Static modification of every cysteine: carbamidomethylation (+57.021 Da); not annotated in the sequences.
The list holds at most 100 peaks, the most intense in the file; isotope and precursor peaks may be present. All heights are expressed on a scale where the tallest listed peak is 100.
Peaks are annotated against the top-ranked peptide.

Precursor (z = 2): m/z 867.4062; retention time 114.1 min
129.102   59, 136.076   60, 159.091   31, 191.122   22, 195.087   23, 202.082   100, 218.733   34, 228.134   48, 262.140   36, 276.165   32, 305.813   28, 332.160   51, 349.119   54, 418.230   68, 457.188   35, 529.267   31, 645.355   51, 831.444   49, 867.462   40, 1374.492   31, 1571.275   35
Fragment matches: 262.140 [y2 +DK], 418.230 [y4 +GV], 645.355 [y6 +VQ], 202.082 [b3 +SGG], 349.119 [b4 +M[Oxidation]], 129.102 [y1-18], 529.267 [y5-17], 228.134 [int VQ], 136.076 [Imm-Y]
Proposed sequence: SGGM[Oxidation]YDIYSVVQGVDK
Match probability: 0.90
Modifications: oxidation on M4
Chemical formula: C75H116N18O27S
Calculated monoisotopic mass: 1732.7978 Da
Explained intensity: 55%
From protein: NADH-quinone oxidoreductase subunit B (nuoB, B4EZC9)
Location: 136-151
Taxon: Proteus mirabilis
Precursor neutral mass: 1732.798 Da
Cleavage: one end was not made by the enzyme
Order not fixed by the main ion series: S1-G3, Y5-V10, V11-Q12, G13-V14, D15-K16

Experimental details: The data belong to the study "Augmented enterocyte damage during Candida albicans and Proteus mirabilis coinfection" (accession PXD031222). Species in the dataset: Candida albicans and Proteus mirabilis HI4320. Conditions of this sample: strain: HI4320; medium: KBM cell culture medium; treatment: none (unconditioned medium); time: 5 h. Proteins were proteolysed with trypsin. Source instrument: Q Exactive HF.